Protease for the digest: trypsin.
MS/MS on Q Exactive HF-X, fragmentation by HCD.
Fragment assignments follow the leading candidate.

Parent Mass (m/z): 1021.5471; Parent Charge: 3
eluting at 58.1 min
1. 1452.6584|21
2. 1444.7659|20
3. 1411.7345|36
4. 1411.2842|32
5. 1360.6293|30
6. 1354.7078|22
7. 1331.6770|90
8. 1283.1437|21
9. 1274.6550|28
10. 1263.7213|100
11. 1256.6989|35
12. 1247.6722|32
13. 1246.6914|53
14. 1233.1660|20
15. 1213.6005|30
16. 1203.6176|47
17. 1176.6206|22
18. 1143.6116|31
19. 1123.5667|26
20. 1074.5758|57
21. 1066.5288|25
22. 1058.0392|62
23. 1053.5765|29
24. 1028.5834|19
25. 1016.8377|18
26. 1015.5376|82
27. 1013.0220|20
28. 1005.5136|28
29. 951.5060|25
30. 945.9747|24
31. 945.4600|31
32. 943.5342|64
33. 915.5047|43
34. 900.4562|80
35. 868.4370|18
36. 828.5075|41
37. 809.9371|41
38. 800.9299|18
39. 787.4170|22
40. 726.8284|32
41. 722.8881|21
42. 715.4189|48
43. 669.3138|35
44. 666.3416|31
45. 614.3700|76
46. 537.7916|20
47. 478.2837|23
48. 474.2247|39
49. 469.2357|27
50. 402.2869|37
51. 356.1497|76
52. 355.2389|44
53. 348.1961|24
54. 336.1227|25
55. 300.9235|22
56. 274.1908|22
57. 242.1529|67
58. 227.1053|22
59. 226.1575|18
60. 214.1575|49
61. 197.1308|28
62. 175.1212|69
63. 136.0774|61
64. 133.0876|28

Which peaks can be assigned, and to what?
1263.7213 b11 | 1331.6770 y12 | 1015.5376 precursor-H2O 3+ | 900.4562 y16 2+ | 614.3700 y5 | 356.1497 int. PEE | 175.1212 y1 | 242.1529 b2 | 943.5342 y8 | 1074.5758 y9 | 1246.6914 b11-NH3 | 214.1575 a2 | 715.4189 y6 | 1203.6176 y10 | 355.2389 b3 | 828.5075 y7 | 809.9371 b14 2+ | 402.2869 y3 | 666.3416 y12 2+ | 1053.5765 b9 | 1274.6550 y11 | 469.2357 int. LPEE | 274.1908 y2 | 1354.7078 y24 2+ | 1176.6206 y21 2+ | 227.1053 int. EP | 722.8881 y13 2+ | 1444.7659 y13 | 537.7916 y9 2+ | 800.9299 b14-H2O 2+

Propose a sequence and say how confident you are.
QLLQDLGREPLPEEIGAEMDLTPDKVR
Est. probability: 99%
Another precursor seems to contribute: LLNNNLM[Oxidation]FDGSSIEGFVR (2+), giving 478.2837 y4 | 951.5060 y9 | 1066.5288 y10 | 1213.6005 y11 | 1360.6293 y12